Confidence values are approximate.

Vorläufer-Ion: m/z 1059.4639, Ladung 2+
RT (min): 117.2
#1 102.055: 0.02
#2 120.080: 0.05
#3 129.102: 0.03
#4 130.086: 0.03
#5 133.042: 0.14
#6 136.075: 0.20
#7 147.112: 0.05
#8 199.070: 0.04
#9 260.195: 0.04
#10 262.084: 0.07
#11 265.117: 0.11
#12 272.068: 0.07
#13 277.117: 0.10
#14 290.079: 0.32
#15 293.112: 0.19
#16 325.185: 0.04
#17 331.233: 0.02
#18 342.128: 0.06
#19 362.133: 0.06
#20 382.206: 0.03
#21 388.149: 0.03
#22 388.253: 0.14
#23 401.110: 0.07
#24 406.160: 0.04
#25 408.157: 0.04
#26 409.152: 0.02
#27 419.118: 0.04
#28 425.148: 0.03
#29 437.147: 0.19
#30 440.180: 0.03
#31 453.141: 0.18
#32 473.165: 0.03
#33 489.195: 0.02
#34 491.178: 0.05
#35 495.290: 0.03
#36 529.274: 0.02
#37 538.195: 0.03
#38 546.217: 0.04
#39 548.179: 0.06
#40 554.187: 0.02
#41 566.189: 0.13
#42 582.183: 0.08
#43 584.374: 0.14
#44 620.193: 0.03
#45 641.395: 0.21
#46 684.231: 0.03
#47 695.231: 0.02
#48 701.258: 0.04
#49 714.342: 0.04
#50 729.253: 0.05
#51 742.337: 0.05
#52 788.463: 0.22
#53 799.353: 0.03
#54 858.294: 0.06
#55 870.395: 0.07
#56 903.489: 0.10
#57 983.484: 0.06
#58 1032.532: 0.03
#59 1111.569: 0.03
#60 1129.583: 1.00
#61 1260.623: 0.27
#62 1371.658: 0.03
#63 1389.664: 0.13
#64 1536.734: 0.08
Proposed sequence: YEC[Carbamidomethyl]EFEMPEDFGPVGAIK, probability 0.99
Calculated monoisotopic mass: 2116.9122 Da | Mass error: +0.5 ppm | Intensity explained: 88% | Measured neutral mass: 2116.913 Da
Fragment assignments:
102.055  E immonium
120.080  F immonium
129.102  y1-H2O
130.086  y1-NH3
133.042  C(cam) immonium
136.075  Y immonium
147.112  y1
260.195  y2
262.084  internal EC[Carbamidomethyl]-CO
265.117  a2
272.068  internal EC[Carbamidomethyl]-H2O
277.117  internal EF
290.079  internal EC[Carbamidomethyl]
293.112  b2
325.185  internal PVGA
331.233  y3
342.128  internal PED
388.149  internal EFE-H2O
388.253  y4
401.110  internal EC[Carbamidomethyl]E-H2O
406.160  internal EFE
408.157  internal FEM
419.118  internal EC[Carbamidomethyl]E
425.148  a3
437.147  internal C[Carbamidomethyl]EF
453.141  b3
473.165  internal MPED
489.195  internal PEDF
546.217  internal PEDFG
554.187  a4
566.189  internal EC[Carbamidomethyl]EF
582.183  b4
584.374  y6
641.395  y7
701.258  a5
729.253  b5
788.463  y8
858.294  b6
903.489  y9
1032.532  y10
1111.569  y11-H2O
1129.583  y11
1260.623  y12
1371.658  y13-H2O
1389.664  y13
1536.734  y14

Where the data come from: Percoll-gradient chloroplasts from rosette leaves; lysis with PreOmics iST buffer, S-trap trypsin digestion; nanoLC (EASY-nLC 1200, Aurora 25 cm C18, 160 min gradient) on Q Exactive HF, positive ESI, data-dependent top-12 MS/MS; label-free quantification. Experimental condition: organism: Arabidopsis thaliana; strain: Col-0; material: purified chloroplasts from rosette leaves; time: about 9 weeks after sowing; medium: potting mix, short day (10 h light); extract: PreOmics iST lysis, S-trap tryptic digest. The sample was digested using trypsin. Instrument: Q Exactive HF; fragmentation: HCD.